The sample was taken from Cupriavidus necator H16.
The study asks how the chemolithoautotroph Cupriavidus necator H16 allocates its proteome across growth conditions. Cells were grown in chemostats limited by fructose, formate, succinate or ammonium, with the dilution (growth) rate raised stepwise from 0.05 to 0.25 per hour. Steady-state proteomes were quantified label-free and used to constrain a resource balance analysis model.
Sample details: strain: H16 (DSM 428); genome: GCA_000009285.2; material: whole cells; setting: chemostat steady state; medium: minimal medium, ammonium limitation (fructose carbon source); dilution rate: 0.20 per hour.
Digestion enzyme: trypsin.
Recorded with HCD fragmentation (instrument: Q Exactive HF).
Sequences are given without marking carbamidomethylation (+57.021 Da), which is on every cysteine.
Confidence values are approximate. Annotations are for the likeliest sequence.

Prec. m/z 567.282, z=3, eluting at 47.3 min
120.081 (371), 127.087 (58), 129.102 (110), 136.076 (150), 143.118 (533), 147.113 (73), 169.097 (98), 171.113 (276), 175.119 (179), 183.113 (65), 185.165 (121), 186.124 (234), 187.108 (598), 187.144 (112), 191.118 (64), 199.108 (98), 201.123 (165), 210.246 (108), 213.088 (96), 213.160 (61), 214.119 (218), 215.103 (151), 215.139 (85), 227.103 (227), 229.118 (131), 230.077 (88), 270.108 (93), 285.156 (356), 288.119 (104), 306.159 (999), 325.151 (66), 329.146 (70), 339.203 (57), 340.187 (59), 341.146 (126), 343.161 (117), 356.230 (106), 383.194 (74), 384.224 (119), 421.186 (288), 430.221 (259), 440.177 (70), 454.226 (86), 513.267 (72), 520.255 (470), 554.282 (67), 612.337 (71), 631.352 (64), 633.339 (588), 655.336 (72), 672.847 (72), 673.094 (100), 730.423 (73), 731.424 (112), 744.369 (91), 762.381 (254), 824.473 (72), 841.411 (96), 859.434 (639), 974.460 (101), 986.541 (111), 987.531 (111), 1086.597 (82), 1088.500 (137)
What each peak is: {"y1": 175.119, "y2": 306.159, "y3": 421.186, "y4": 520.255, "y5": 633.339, "y6": 762.381, "y7": 859.434, "y7^2": 430.221, "y8": 974.460, "y9": 1088.500, "b2": 171.113, "b3": 285.156, "b4": 384.224, "b5": 513.267, "b6": 612.337, "b8": 841.411, "y6-H2O": 744.369, "a2": 143.118, "a4": 356.230, "int LV-CO": 185.165, "int NV-CO": 186.124, "int VD-CO": 187.108, "int PE-CO": 199.108, "int VE-CO": 201.123, "int DP": 213.088, "int LV": 213.160, "int NV": 214.119, "int VD": 215.103, "int PE": 227.103, "int VE": 229.118, "int ND": 230.077, "int NVE-H2O": 325.151, "int VND": 329.146, "int PEL": 340.187, "int NVE": 343.161, "int PELVD": 554.282}
Proposed peptides:
1. GLNVEVNDPELVDMR 99%
Modified residues: none; Molecular formula: C71H118N20O26S; Calculated mass: 1698.8247 Da; Intensity explained: 75%; Bond coverage: 13 of 14; Order not shown by the fragments: G1-L2